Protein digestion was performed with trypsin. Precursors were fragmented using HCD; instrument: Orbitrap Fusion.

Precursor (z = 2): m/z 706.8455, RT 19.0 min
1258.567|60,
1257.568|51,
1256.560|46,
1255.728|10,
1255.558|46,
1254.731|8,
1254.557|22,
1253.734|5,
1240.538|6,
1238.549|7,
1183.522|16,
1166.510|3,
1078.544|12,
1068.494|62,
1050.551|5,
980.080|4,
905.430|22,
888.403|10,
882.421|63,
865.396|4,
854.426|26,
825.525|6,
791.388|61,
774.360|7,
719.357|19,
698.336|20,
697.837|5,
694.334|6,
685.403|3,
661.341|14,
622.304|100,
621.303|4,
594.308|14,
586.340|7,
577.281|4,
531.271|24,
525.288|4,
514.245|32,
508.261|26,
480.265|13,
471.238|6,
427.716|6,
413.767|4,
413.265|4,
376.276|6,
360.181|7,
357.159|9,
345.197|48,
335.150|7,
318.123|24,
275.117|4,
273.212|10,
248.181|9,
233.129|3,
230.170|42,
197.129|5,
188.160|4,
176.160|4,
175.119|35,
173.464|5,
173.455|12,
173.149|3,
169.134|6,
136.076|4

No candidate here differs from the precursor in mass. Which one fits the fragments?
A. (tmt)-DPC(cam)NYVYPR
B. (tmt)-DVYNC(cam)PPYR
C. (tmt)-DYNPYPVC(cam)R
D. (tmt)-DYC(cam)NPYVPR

(tmt)-DYNPYPVC(cam)R, listed as C. Count the b and y ions that match: 4 for A, 4 for B, 13 for C and 6 for D.

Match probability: 99%
Fragment matches:
136.076  immonium Y
169.134  int(PV-28)
175.119  y1
197.129  int(PV)
230.170  whole tag
318.123  y2-17
335.150  y2
345.197  b1
357.159  int(PVC(cam))
480.265  a2
508.261  b2
514.245  y4-17
531.271  y4
594.308  a3
622.304  b3
694.334  y5
697.837  parent-18^2
698.336  parent-17^2
719.357  b4
774.360  y6-17
791.388  y6
854.426  a5
865.396  b5-17
882.421  b5
888.403  y7-17
905.430  y7
1050.551  a7
1068.494  y8
1078.544  b7